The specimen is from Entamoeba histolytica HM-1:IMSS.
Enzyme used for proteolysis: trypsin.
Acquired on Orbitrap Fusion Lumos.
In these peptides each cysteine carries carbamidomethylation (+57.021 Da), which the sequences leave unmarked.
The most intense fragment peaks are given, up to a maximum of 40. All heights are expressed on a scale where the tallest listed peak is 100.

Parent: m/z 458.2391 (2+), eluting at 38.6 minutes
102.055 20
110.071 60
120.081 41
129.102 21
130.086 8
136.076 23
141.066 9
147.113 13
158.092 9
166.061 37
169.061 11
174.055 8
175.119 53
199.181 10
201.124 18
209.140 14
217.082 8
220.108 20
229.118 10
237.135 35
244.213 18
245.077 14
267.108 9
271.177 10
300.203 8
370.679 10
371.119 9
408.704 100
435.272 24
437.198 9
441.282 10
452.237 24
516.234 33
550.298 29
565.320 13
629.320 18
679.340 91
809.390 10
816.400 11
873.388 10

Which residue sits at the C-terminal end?
Arginine, written R.

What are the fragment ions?
y1 +R = 175.119, y3 +LF = 435.272, y4 +D = 550.298, y5 +E = 679.340, y6 +H = 816.400, y6++ = 408.704, b2 +VH = 237.135, y1-NH3 = 158.092, a2 = 209.140, DL-CO internal = 201.124, ED-CO internal = 217.082, DL internal = 229.118, ED internal = 245.077, HE internal = 267.108, imm(E) = 102.055, imm(H) = 110.071, imm(F) = 120.081

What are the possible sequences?
VHEDLFR (very strong, 99%)

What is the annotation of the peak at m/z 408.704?
m/z: 408.704 | Ion: y6++ | Description: the last 6 residues (HEDLFR), charge 2+

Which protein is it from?
protein disulfide-isomerase (EHI_110350, C4LU87), residues 261 to 267.

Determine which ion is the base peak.
m/z 408.704 represents y6++, namely the last 6 residues (HEDLFR), charge 2+.